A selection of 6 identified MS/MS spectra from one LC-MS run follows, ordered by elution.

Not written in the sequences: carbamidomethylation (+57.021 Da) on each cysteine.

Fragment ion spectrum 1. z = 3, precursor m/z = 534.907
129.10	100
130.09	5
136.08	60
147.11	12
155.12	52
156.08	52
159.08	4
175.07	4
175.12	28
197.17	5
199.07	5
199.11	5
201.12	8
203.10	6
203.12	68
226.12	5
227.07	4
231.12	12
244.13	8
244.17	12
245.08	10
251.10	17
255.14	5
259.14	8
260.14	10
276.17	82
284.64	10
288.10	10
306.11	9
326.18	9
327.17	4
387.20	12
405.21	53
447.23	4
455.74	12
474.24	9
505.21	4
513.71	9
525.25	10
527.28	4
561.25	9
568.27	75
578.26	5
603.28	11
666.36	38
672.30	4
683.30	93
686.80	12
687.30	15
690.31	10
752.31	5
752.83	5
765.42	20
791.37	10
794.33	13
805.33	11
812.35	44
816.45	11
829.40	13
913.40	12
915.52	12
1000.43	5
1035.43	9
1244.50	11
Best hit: VMKDESTEDYETR 0.99
Identified fragments:
129.10	100	unassigned
130.09	5	unassigned
136.08	60	imm. Y
147.11	12	unassigned
155.12	52	unassigned
156.08	52	unassigned
159.08	4	unassigned
175.07	4	unassigned
175.12	28	y1
197.17	5	unassigned
199.07	5	unassigned
199.11	5	unassigned
201.12	8	unassigned
203.10	6	unassigned
203.12	68	a2
226.12	5	unassigned
227.07	4	internal DE-H2O
231.12	12	b2
244.13	8	internal KD
244.17	12	unassigned
245.08	10	internal DE
251.10	17	unassigned
255.14	5	unassigned
259.14	8	y2-NH3
260.14	10	internal MK
276.17	82	y2
284.64	10	y4 2+
288.10	10	unassigned
306.11	9	unassigned
326.18	9	unassigned
327.17	4	unassigned
387.20	12	y3-H2O
405.21	53	y3
447.23	4	unassigned
455.74	12	unassigned
474.24	9	b4
505.21	4	unassigned
513.71	9	unassigned
525.25	10	unassigned
527.28	4	unassigned
561.25	9	unassigned
568.27	75	y4
578.26	5	unassigned
603.28	11	b5
666.36	38	unassigned
672.30	4	unassigned
683.30	93	y5
686.80	12	y11 2+
687.30	15	y11 2+ iso1
690.31	10	unassigned
752.31	5	y12 2+
752.83	5	unassigned
765.42	20	unassigned
791.37	10	b7
794.33	13	y6-H2O
805.33	11	unassigned
812.35	44	y6
816.45	11	unassigned
829.40	13	unassigned
913.40	12	unassigned
915.52	12	unassigned
1000.43	5	y8
1035.43	9	b9
1244.50	11	y10

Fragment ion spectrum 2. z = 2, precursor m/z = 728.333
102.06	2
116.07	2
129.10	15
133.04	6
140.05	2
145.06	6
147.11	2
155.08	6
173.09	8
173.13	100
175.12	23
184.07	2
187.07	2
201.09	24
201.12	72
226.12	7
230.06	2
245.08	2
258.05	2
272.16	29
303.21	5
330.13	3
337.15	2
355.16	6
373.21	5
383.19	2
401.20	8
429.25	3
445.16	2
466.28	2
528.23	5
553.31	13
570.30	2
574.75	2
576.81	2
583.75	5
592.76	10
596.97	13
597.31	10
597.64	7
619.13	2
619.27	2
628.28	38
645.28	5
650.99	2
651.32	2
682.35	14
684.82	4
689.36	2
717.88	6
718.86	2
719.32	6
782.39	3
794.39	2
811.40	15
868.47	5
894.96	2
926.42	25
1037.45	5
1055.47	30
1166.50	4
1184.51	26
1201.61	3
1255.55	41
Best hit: SLAEEDEESYKR 0.90
Identified fragments:
102.06	2	imm. E
116.07	2	unassigned
129.10	15	unassigned
133.04	6	unassigned
140.05	2	unassigned
145.06	6	unassigned
147.11	2	unassigned
155.08	6	unassigned
173.09	8	internal AE-CO
173.13	100	a2
175.12	23	y1
184.07	2	unassigned
187.07	2	unassigned
201.09	24	internal AE
201.12	72	b2
226.12	7	unassigned
230.06	2	unassigned
245.08	2	internal ED
258.05	2	unassigned
272.16	29	b3
303.21	5	y2
330.13	3	internal AEE
337.15	2	unassigned
355.16	6	unassigned
373.21	5	a4
383.19	2	b4-H2O
401.20	8	b4
429.25	3	unassigned
445.16	2	internal AEED
466.28	2	y3
528.23	5	y8 2+
553.31	13	y4
570.30	2	unassigned
574.75	2	unassigned
576.81	2	unassigned
583.75	5	y9-H2O 2+
592.76	10	y9 2+
596.97	13	unassigned
597.31	10	unassigned
597.64	7	unassigned
619.13	2	unassigned
619.27	2	y10-H2O 2+
628.28	38	y10 2+
645.28	5	b6
650.99	2	unassigned
651.32	2	unassigned
682.35	14	y5
684.82	4	y11 2+
689.36	2	unassigned
717.88	6	unassigned
718.86	2	unassigned
719.32	6	unassigned
782.39	3	unassigned
794.39	2	unassigned
811.40	15	y6
868.47	5	unassigned
894.96	2	unassigned
926.42	25	y7
1037.45	5	unassigned
1055.47	30	y8
1166.50	4	y9-H2O
1184.51	26	y9
1201.61	3	unassigned
1255.55	41	y10

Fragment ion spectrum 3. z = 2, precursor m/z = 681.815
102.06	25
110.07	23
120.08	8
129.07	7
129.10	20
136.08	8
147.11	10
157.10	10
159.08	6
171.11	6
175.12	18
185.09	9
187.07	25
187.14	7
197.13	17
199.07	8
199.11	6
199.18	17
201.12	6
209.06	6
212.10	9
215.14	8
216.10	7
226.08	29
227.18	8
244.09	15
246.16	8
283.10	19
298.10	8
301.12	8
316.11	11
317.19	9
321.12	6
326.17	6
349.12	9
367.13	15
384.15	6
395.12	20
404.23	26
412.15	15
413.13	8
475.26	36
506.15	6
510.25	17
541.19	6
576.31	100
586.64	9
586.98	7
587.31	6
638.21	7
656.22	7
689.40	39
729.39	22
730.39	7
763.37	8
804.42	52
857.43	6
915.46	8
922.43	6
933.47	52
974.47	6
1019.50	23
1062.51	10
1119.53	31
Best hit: ENGEEDITASAAR 0.99
Identified fragments:
102.06	25	a1
110.07	23	unassigned
120.08	8	unassigned
129.07	7	unassigned
129.10	20	unassigned
136.08	8	unassigned
147.11	10	unassigned
157.10	10	unassigned
159.08	6	internal AS
171.11	6	unassigned
175.12	18	y1
185.09	9	unassigned
187.07	25	internal GE
187.14	7	internal IT-CO
197.13	17	internal IT-H2O
199.07	8	unassigned
199.11	6	unassigned
199.18	17	unassigned
201.12	6	unassigned
209.06	6	unassigned
212.10	9	unassigned
215.14	8	internal IT
216.10	7	a2
226.08	29	b2-H2O
227.18	8	unassigned
244.09	15	b2
246.16	8	y2
283.10	19	b3-H2O
298.10	8	internal GEE-H2O
301.12	8	b3
316.11	11	internal GEE
317.19	9	y3
321.12	6	unassigned
326.17	6	unassigned
349.12	9	unassigned
367.13	15	unassigned
384.15	6	unassigned
395.12	20	unassigned
404.23	26	y4
412.15	15	b4-H2O
413.13	8	b4-NH3
475.26	36	y5
506.15	6	unassigned
510.25	17	unassigned
541.19	6	b5-H2O
576.31	100	y6
586.64	9	unassigned
586.98	7	unassigned
587.31	6	unassigned
638.21	7	unassigned
656.22	7	b6-H2O
689.40	39	y7
729.39	22	unassigned
730.39	7	unassigned
763.37	8	unassigned
804.42	52	y8
857.43	6	unassigned
915.46	8	y9-H2O
922.43	6	unassigned
933.47	52	y9
974.47	6	unassigned
1019.50	23	unassigned
1062.51	10	y10
1119.53	31	y11

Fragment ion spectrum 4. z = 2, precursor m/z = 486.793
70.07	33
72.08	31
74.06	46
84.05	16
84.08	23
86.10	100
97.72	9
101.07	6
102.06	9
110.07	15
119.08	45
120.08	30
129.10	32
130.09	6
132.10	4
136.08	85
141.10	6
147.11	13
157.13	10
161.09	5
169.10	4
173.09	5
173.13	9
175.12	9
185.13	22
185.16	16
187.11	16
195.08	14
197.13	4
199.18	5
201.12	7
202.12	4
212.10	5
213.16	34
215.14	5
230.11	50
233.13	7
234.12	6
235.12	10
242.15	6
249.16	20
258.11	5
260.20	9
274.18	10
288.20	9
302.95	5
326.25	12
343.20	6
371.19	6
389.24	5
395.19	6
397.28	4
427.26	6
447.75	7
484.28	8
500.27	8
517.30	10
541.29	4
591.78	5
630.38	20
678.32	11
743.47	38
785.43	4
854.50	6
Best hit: TQLLQELK 0.99
Identified fragments:
70.07	33	unassigned
72.08	31	unassigned
74.06	46	a1
84.05	16	imm. E-H2O
84.08	23	imm. K-NH3
86.10	100	imm. L/I
97.72	9	unassigned
101.07	6	imm. Q
102.06	9	imm. E
110.07	15	unassigned
119.08	45	unassigned
120.08	30	unassigned
129.10	32	y1-H2O
130.09	6	y1-NH3
132.10	4	unassigned
136.08	85	unassigned
141.10	6	unassigned
147.11	13	y1
157.13	10	unassigned
161.09	5	unassigned
169.10	4	unassigned
173.09	5	unassigned
173.13	9	unassigned
175.12	9	unassigned
185.13	22	unassigned
185.16	16	unassigned
187.11	16	unassigned
195.08	14	unassigned
197.13	4	unassigned
199.18	5	unassigned
201.12	7	unassigned
202.12	4	a2
212.10	5	b2-H2O
213.16	34	unassigned
215.14	5	unassigned
230.11	50	b2
233.13	7	unassigned
234.12	6	unassigned
235.12	10	unassigned
242.15	6	unassigned
249.16	20	unassigned
258.11	5	unassigned
260.20	9	y2
274.18	10	unassigned
288.20	9	unassigned
302.95	5	unassigned
326.25	12	unassigned
343.20	6	b3
371.19	6	internal LQE
389.24	5	y3
395.19	6	unassigned
397.28	4	unassigned
427.26	6	y7-H2O 2+
447.75	7	unassigned
484.28	8	unassigned
500.27	8	y4-NH3
517.30	10	y4
541.29	4	unassigned
591.78	5	unassigned
630.38	20	y5
678.32	11	unassigned
743.47	38	y6
785.43	4	unassigned
854.50	6	y7-NH3

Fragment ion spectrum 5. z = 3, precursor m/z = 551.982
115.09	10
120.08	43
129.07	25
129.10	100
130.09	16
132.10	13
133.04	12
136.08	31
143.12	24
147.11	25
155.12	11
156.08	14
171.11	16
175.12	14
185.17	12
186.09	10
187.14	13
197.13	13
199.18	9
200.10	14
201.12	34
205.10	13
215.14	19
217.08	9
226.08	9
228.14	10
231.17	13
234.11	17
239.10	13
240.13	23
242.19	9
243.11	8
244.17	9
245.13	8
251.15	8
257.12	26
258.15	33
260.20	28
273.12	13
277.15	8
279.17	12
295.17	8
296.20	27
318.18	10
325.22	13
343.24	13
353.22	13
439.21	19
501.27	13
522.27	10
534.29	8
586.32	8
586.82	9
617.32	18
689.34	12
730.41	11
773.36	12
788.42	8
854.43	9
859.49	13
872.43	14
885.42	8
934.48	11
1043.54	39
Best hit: AGQLIKPTDINQDLK 0.99
Identified fragments:
115.09	10	unassigned
120.08	43	unassigned
129.07	25	b2
129.10	100	y1-H2O
130.09	16	y1-NH3
132.10	13	unassigned
133.04	12	unassigned
136.08	31	unassigned
143.12	24	unassigned
147.11	25	y1
155.12	11	unassigned
156.08	14	unassigned
171.11	16	unassigned
175.12	14	unassigned
185.17	12	unassigned
186.09	10	unassigned
187.14	13	unassigned
197.13	13	unassigned
199.18	9	unassigned
200.10	14	unassigned
201.12	34	unassigned
205.10	13	unassigned
215.14	19	unassigned
217.08	9	unassigned
226.08	9	unassigned
228.14	10	unassigned
231.17	13	unassigned
234.11	17	unassigned
239.10	13	unassigned
240.13	23	unassigned
242.19	9	y2-H2O
243.11	8	unassigned
244.17	9	unassigned
245.13	8	unassigned
251.15	8	unassigned
257.12	26	b3
258.15	33	unassigned
260.20	28	y2
273.12	13	unassigned
277.15	8	unassigned
279.17	12	unassigned
295.17	8	unassigned
296.20	27	unassigned
318.18	10	unassigned
325.22	13	unassigned
343.24	13	unassigned
353.22	13	unassigned
439.21	19	unassigned
501.27	13	unassigned
522.27	10	y9 2+
534.29	8	unassigned
586.32	8	y10 2+
586.82	9	y10 2+ iso1
617.32	18	y5
689.34	12	unassigned
730.41	11	y6
773.36	12	unassigned
788.42	8	unassigned
854.43	9	unassigned
859.49	13	unassigned
872.43	14	unassigned
885.42	8	unassigned
934.48	11	unassigned
1043.54	39	y9

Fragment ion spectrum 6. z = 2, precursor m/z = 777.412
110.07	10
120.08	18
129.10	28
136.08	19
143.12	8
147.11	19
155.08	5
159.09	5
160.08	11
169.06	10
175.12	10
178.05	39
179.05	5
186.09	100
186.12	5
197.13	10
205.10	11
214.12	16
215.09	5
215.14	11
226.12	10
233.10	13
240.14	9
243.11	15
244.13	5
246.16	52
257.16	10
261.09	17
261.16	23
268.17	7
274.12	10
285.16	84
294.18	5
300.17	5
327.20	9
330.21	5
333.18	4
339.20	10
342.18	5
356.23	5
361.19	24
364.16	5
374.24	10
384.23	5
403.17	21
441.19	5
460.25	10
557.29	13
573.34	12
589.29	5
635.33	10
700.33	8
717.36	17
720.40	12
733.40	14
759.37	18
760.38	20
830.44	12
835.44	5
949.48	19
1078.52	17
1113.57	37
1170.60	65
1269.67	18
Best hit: ANVVGPWIQQQGEK 0.99
Identified fragments:
110.07	10	unassigned
120.08	18	unassigned
129.10	28	y1-H2O
136.08	19	unassigned
143.12	8	unassigned
147.11	19	y1
155.08	5	internal GP
159.09	5	imm. W
160.08	11	unassigned
169.06	10	b2-NH3
175.12	10	unassigned
178.05	39	unassigned
179.05	5	unassigned
186.09	100	b2
186.12	5	internal NV-CO
197.13	10	unassigned
205.10	11	unassigned
214.12	16	internal NV
215.09	5	unassigned
215.14	11	unassigned
226.12	10	unassigned
233.10	13	unassigned
240.14	9	unassigned
243.11	15	unassigned
244.13	5	unassigned
246.16	52	unassigned
257.16	10	a3
261.09	17	unassigned
261.16	23	unassigned
268.17	7	unassigned
274.12	10	unassigned
285.16	84	b3
294.18	5	unassigned
300.17	5	internal WI
327.20	9	unassigned
330.21	5	unassigned
333.18	4	y3
339.20	10	unassigned
342.18	5	unassigned
356.23	5	a4
361.19	24	unassigned
364.16	5	unassigned
374.24	10	unassigned
384.23	5	b4
403.17	21	unassigned
441.19	5	unassigned
460.25	10	unassigned
557.29	13	y9 2+
573.34	12	unassigned
589.29	5	y5
635.33	10	y11 2+
700.33	8	y6-NH3
717.36	17	y6
720.40	12	unassigned
733.40	14	unassigned
759.37	18	unassigned
760.38	20	unassigned
830.44	12	y7
835.44	5	unassigned
949.48	19	unassigned
1078.52	17	unassigned
1113.57	37	y9
1170.60	65	y10
1269.67	18	y11

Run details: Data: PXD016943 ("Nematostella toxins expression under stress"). Material from Nematostella vectensis was analysed. Conditions of this sample: material: whole polyps (3 females pooled); strain: North Carolina population; treatment: control (20 °C, normal conditions). Protein digestion was performed with trypsin. Setup: Q Exactive, HCD.